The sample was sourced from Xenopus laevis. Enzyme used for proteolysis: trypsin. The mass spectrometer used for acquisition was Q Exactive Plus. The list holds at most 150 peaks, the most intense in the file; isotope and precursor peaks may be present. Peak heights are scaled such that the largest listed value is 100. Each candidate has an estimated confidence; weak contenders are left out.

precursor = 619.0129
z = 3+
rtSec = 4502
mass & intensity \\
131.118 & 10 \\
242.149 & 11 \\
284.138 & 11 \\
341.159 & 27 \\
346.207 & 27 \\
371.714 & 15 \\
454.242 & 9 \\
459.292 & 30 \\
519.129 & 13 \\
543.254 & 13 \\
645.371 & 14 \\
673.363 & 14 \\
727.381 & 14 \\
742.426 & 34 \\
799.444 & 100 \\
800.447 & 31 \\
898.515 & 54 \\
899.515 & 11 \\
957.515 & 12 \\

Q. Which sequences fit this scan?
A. LQFGNLANVVGPWIQAK
Confidence in the match: 0.99

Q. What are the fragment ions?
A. 242.149 [b2], 284.138 [int PW], 341.159 [int GPW], 346.207 [y3], 371.714 [y6(2+)], 454.242 [int GPWI], 459.292 [y4], 543.254 [b5-NH3], 645.371 [y5], 673.363 [b6], 727.381 [b7-NH3], 742.426 [y6], 799.444 [y7], 800.447 [y7 iso1], 898.515 [y8], 899.515 [y8 iso1], 957.515 [b9]

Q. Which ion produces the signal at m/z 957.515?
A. You are looking at b9 at m/z 957.515, which corresponds to the first 9 residues (LQFGNLANV), charge 1+.

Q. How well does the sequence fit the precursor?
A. By calculation the m/z is 619.0123, which means an error of +0.9 ppm.